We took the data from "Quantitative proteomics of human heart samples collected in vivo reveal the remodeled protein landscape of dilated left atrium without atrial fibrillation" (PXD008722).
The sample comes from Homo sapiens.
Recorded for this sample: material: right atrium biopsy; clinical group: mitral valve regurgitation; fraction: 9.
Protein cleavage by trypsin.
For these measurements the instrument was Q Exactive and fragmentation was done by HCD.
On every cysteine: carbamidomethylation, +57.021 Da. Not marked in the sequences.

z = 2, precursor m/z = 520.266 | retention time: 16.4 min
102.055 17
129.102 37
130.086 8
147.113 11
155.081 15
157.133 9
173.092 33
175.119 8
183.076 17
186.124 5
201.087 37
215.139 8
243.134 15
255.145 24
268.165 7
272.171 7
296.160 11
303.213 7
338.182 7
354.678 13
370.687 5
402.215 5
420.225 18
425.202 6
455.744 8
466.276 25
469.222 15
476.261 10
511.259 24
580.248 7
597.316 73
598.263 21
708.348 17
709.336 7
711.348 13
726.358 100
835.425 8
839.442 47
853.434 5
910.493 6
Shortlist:
- EALEMYRK 99%
Mods: none | Formula: C45H74N12O14S | Cleavages seen: 7 of 7 | From protein: Diacylglycerol kinase zeta (DGKZ, Q13574) | Position in protein: 335-342 | Measured neutral mass: 1038.517 Da
Labelled peaks:
* 147.113 = y1 +K
* 303.213 = y2 +R
* 466.276 = y3 +Y
* 597.316 = y4 +M
* 726.358 = y5 +E
* 839.442 = y6 +L
* 420.225 = y6(2+)
* 455.744 = y7(2+) +A
* 201.087 = b2 +EA
* 129.102 = y1-18
* 130.086 = y1-17
* 708.348 = y5-18
* 709.336 = y5-17
* 354.678 = y5-18(2+)
* 183.076 = b2-18
* 296.160 = b3-18
* 425.202 = b4-18
* 102.055 = a1
* 173.092 = a2
* 511.259 = prec-18(2+)
* 215.139 = int. LE-28
* 243.134 = int. LE